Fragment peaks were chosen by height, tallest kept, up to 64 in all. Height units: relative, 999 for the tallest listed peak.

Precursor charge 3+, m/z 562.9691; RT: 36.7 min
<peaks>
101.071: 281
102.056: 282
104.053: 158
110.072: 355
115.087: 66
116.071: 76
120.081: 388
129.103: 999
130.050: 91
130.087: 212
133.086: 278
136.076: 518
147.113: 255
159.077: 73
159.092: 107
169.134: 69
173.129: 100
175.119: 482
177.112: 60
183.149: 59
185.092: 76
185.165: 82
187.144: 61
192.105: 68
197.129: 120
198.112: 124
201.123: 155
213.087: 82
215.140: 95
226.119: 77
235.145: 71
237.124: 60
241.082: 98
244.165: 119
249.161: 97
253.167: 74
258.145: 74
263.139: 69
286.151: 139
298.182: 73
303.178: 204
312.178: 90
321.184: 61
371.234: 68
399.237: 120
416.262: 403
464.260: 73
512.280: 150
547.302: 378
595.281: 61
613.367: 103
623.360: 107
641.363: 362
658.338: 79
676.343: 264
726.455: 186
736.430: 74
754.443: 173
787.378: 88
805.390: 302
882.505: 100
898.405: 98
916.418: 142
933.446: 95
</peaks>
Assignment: LREK[+114.0317]LQEEMLQR
Probability: 0.90
Calculated mass: 1685.8771 Da
Intensity explained: 44%
Bond coverage: 9 of 11
Organism: Homo sapiens
Precursor neutral mass: 1685.885 Da
Residues whose order the peaks leave open: L1-E3
Fragment ions: imm Q = 101.071, imm E = 102.056, imm M = 104.053, y1 = 175.119, b2-NH3 = 253.167, y2-NH3 = 286.151, y2 = 303.178, b4-H2O^2 = 312.178, b4^2 = 321.184, b3 = 399.237, y3 = 416.262, y4 = 547.302, a4 = 613.367, b4 = 641.363, y5-H2O = 658.338, y5 = 676.343, a5 = 726.455, b5-H2O = 736.430, b5 = 754.443, y6-H2O = 787.378, y6 = 805.390, b6 = 882.505, y7-NH3 = 916.418, y7 = 933.446

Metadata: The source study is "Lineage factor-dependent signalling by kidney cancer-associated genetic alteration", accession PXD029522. The specimen is from Homo sapiens. Experimental condition: material: cells; health: clear cell renal cell carcinoma; treatment: anti-HIF2A pull-down. The protein sample was treated with trypsin for digestion. Instrument: Q Exactive; fragmentation: HCD.